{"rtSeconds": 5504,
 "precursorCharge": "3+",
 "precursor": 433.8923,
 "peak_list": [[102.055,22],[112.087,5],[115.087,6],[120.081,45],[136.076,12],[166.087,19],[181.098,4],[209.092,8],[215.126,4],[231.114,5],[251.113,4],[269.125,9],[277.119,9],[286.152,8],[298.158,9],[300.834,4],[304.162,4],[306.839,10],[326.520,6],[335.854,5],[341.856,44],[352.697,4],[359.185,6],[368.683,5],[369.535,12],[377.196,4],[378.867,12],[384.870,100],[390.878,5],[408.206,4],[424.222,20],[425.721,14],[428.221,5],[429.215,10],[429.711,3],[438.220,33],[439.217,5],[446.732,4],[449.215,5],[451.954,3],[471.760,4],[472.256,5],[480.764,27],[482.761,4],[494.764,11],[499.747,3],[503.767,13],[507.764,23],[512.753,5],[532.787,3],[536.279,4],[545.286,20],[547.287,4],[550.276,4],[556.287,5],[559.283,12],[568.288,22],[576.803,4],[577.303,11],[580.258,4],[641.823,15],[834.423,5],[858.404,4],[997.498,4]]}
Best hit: ERYMRRLEF [0.99]
Molecular formula: C57H90N18O15S
Precursor error: -0.2 ppm
Organism: Homo sapiens
Stretches of unproven order: L7-E8
Peak assignments: {"102.06": "a1", "112.09": "immonium R-NH3", "120.08": "immonium F", "136.08": "immonium Y", "166.09": "y1", "269.13": "b2-NH3", "277.12": "y2-H2O", "286.15": "b2", "368.68": "b5++", "390.88": "y8+++", "428.22": "precursor-NH3+++", "438.22": "b6-NH3++", "446.73": "b6++", "449.22": "b3", "494.76": "b7-NH3++", "507.76": "y7++", "547.29": "y4-NH3", "559.28": "b8-NH3++", "576.80": "y8-H2O++", "577.30": "y8-NH3++", "580.26": "b4", "834.42": "y6-NH3", "997.50": "y7-NH3"}

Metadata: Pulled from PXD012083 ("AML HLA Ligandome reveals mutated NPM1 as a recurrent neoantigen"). Sample origin: Homo sapiens. The sample: material: peripheral blood mononuclear cells; clinical group: acute myeloid leukemia; extract: HLA-bound peptides (immunoprecipitation). Measurement was carried out with no protease digestion. Which fragmentation method? HCD.